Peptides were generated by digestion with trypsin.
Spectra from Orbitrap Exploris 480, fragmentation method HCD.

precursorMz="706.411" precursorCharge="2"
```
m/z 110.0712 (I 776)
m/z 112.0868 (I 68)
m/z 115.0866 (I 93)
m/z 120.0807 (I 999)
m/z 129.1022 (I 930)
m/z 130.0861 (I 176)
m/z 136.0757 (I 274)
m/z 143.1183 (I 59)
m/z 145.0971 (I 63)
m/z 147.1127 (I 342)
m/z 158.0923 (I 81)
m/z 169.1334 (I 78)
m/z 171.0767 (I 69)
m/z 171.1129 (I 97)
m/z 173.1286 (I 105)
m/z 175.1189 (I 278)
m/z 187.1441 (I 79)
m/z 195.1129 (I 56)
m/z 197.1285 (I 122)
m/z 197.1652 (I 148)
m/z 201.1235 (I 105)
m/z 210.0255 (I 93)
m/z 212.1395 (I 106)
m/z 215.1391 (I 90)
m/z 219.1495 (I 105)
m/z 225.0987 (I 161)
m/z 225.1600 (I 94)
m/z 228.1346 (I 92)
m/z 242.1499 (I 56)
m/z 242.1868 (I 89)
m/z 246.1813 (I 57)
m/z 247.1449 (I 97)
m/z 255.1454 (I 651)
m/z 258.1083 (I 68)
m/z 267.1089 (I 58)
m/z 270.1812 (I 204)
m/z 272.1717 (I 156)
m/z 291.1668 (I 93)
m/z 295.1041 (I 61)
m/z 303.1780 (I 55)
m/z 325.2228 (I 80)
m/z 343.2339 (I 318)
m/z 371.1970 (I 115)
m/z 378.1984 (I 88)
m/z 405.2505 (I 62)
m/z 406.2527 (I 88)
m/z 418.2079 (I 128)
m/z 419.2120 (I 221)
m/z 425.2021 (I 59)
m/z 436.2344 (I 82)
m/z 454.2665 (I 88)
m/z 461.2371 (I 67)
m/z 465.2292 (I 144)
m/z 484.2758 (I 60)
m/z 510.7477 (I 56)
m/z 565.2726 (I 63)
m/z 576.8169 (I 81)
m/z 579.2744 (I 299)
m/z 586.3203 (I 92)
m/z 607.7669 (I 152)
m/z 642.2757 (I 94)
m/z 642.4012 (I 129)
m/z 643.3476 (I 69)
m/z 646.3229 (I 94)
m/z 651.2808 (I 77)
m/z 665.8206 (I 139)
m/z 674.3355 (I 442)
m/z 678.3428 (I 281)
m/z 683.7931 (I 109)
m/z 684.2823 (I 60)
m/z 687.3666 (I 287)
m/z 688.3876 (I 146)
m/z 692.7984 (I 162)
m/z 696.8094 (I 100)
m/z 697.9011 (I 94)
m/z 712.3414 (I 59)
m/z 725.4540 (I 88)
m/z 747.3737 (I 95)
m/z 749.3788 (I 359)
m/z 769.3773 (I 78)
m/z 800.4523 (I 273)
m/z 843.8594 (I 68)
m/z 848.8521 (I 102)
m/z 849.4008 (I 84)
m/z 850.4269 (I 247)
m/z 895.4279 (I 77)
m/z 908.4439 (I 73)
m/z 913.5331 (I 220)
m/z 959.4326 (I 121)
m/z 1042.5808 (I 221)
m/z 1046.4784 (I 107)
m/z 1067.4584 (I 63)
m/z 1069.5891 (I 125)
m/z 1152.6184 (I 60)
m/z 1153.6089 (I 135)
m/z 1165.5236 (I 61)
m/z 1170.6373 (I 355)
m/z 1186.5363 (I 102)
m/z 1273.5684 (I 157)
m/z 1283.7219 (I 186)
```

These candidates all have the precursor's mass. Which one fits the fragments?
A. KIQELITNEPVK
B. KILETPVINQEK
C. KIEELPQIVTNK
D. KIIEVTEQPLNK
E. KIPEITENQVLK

Answer: A (KIQELITNEPVK).

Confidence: 99%
Annotated peaks:
147.1127,y1 +K
246.1813,y2 +V
343.2339,y3 +P
586.3203,y5 +NE
687.3666,y6 +T
800.4523,y7 +I
913.5331,y8 +L
1042.5808,y9 +E
1170.6373,y10 +Q
1283.7219,y11 +I
242.1868,b2 +KI
725.4540,b6
1069.5891,b9 +TNE
129.1022,y1-18
130.0861,y1-17
325.2228,y3-18
454.2665,y4-18
1152.6184,y10-18
1153.6089,y10-17
576.8169,y10-18(2+)
225.1600,b2-17
697.9011,parent-17(2+)
484.2758,internal IQEL